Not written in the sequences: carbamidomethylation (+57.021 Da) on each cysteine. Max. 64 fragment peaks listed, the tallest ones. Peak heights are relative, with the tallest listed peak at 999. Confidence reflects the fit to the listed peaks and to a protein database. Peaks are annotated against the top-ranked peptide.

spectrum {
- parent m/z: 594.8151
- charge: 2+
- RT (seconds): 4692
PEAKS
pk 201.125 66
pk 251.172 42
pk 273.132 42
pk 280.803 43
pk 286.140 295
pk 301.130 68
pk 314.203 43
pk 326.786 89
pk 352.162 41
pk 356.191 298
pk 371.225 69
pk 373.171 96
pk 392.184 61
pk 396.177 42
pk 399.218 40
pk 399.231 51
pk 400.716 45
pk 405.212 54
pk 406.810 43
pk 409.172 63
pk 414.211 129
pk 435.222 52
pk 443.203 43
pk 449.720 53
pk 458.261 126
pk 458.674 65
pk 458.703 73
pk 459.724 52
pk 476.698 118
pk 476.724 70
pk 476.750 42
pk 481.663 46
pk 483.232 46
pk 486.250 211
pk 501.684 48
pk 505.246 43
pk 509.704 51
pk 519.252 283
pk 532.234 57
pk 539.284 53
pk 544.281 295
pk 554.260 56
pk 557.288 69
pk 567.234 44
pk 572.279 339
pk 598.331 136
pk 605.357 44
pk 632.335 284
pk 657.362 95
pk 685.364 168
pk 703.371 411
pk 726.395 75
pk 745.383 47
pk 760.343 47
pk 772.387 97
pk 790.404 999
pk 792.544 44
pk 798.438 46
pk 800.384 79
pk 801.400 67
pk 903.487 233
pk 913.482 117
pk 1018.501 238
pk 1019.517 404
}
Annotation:
| m/z | ion |
|---|---|
| 356.191 | y(3) +HLS |
| 519.252 | y(4) +Y |
| 632.335 | y(5) +L |
| 703.371 | y(6) +A |
| 790.404 | y(7) +S |
| 903.487 | y(8) +I |
| 1018.501 | y(9) +D |
| 286.140 | b(3) +GID |
| 399.218 | b(4) +I |
| 486.250 | b(5) +S |
| 557.288 | b(6) +A |
| 201.125 | y(2)-H2O |
| 685.364 | y(6)-H2O |
| 772.387 | y(7)-H2O |
| 539.284 | b(6)-H2O |
| 476.750 | b(9)-H2O^2 |
| 371.225 | a(4) |
| 458.261 | a(5) |
| 414.211 | int LYH |
| 435.222 | int SALY |
Top candidate: GIDISALYHLS
Estimated confidence: 99%
Theoretical neutral mass: 1187.6186 Da | Precursor error: -2.5 ppm | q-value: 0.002 | Protein: 1-aminocyclopropane-1-carboxylate synthase homolog (inactive) like (ACCSL, A0AAA9T1J8) | Measured neutral mass: 1187.616 Da | Order taken from the database: G1-I2, H9-S11

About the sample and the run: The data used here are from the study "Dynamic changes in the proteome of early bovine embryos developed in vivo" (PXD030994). Sample organism: Bos taurus. Conditions of this sample: strain: Holstein (donor dams); material: pooled embryos; setting: developed in vivo; time: 8-12 cell stage. The peptides result from digestion with trypsin. Which instrument? timsTOF Pro.